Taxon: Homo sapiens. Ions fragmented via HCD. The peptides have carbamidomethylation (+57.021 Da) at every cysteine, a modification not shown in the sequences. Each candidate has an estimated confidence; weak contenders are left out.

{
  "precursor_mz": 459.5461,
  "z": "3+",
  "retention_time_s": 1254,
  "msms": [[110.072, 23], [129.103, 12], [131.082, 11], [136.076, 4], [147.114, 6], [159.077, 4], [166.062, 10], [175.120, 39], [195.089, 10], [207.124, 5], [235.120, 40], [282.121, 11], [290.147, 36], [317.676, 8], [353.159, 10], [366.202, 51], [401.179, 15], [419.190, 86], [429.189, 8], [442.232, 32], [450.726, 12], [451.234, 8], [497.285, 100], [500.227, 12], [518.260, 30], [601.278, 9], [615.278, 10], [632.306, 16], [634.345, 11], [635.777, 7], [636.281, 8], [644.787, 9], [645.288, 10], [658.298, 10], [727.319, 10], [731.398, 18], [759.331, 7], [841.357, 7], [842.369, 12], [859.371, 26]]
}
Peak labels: imm. H at 110.072, a2 at 131.082, b2 at 159.077, y1 at 175.120, int(GH) at 195.089, int(SGH) at 282.121, y2 at 290.147, b4 at 353.159, y3-18 at 401.179, y3 at 419.190, int(SGHF) at 429.189, b5 at 500.227, y4 at 518.260, b6 at 601.278, y5-17 at 615.278, y5 at 632.306, y12-17(2+) at 644.787, y12-17(2+) M+1 at 645.288, b7 at 658.298, b8-18 at 727.319, y7-17 at 759.331, b9-18 at 841.357, b9 at 859.371
Proposed peptides:
1. ASGHFTGSNVEDR: near certain
Mods: none
Elemental formula: C56H85N19O22
Species: Homo sapiens
Order taken from the database: A1-S2, G3-H4